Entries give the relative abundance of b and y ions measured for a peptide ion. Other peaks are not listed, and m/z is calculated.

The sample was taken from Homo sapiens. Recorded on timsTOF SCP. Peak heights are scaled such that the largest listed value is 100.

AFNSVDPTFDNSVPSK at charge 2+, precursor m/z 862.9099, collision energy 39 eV
[331.198, 81] [y(3)]
[333.156, 100] [b(3)]
[420.188, 52] [b(4)]
[517.298, 39] [y(5)]
[519.256, 35] [b(5)]
[631.341, 26] [y(6)]
[634.283, 47] [b(6)]
[731.336, 39] [b(7)]
[746.368, 34] [y(7)]
[893.436, 27] [y(8)]
[994.484, 35] [y(9)]
[1091.537, 23] [y(10)]
[1206.564, 16] [y(11)]
[1394.622, 24] [b(13)]

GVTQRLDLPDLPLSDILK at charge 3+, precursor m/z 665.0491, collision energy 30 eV
[373.281, 61] [y(3)]
[385.711, 81] [b(7)^2]
[393.242, 63] [y(7)^2]
[442.253, 48] [b(8)^2]
[449.784, 68] [y(8)^2]
[488.308, 42] [y(4)]
[542.305, 39] [b(5)]
[548.293, 55] [b(10)^2]
[555.824, 70] [y(10)^2]
[575.340, 62] [y(5)]
[604.835, 76] [b(11)^2]
[612.366, 30] [y(11)^2]
[653.362, 6] [b(12)^2]
[655.389, 53] [b(6)]
[688.424, 96] [y(6)]
[770.416, 55] [b(7)]
[785.477, 100] [y(7)]
[883.500, 23] [b(8)]
[898.561, 53] [y(8)]
[919.025, 62] [y(16)^2]
[1013.588, 37] [y(9)]
[1095.579, 31] [b(10)]
[1110.641, 17] [y(10)]

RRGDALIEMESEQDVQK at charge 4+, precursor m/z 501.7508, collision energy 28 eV
[243.133, 21] [b(4)^2]
[278.651, 28] [b(5)^2]
[335.193, 19] [b(6)^2]
[374.240, 7] [y(3)]
[391.735, 17] [b(7)^2]
[456.257, 100] [b(8)^2]
[489.267, 13] [y(4)]
[521.777, 23] [b(9)^2]
[556.295, 18] [b(5)]
[586.298, 17] [b(10)^2]
[617.325, 4] [y(5)]
[629.814, 20] [b(11)^2]
[669.379, 13] [b(6)]
[694.335, 19] [b(12)^2]
[746.368, 13] [y(6)]
[760.369, 15] [y(13)^2]
[782.463, 10] [b(7)]
[833.400, 16] [y(7)]

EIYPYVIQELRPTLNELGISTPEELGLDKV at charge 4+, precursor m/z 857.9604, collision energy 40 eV
[243.134, 28] [b(2)]
[246.181, 33] [y(2)]
[361.208, 35] [y(3)]
[406.197, 34] [b(3)]
[474.292, 24] [y(4)]
[500.271, 100] [y(9)^2]
[503.250, 29] [b(4)]
[531.314, 28] [y(5)]
[550.795, 29] [y(10)^2]
[644.398, 29] [y(6)]
[666.313, 30] [b(5)]
[702.880, 24] [b(11)^2]
[751.406, 29] [b(12)^2]
[765.382, 27] [b(6)]
[773.440, 30] [y(7)]
[878.466, 19] [b(7)]
[902.483, 40] [y(8)]
[915.493, 17] [b(15)^2]
[964.515, 12] [y(18)^2]
[980.015, 27] [b(16)^2]
[999.536, 53] [y(9)]
[1036.557, 24] [b(17)^2]
[1065.068, 3] [b(18)^2]
[1100.583, 20] [y(10)]
[1187.615, 16] [y(11)]
[1215.649, 19] [b(21)^2]
[1300.699, 14] [y(12)]
[1332.726, 16] [y(24)^2]
[1357.721, 4] [y(13)]
[1599.848, 3] [y(15)]

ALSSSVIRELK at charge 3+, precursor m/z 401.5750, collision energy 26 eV
[260.197, 61] [y(2)]
[466.282, 100] [y(8)^2]
[509.798, 57] [y(9)^2]
[545.341, 55] [y(4)]
[566.340, 71] [y(10)^2]
[658.425, 39] [y(5)]
[757.493, 49] [y(6)]
[844.525, 25] [y(7)]
[931.557, 49] [y(8)]
[1018.589, 11] [y(9)]

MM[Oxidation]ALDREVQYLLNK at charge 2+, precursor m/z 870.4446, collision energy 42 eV
[261.156, 25] [y(2)]
[374.240, 100] [y(3)]
[487.324, 44] [y(4)]
[650.387, 98] [y(5)]
[778.446, 32] [y(6)]
[877.514, 85] [y(7)]
[1090.502, 68] [b(9)]
[1253.565, 40] [b(10)]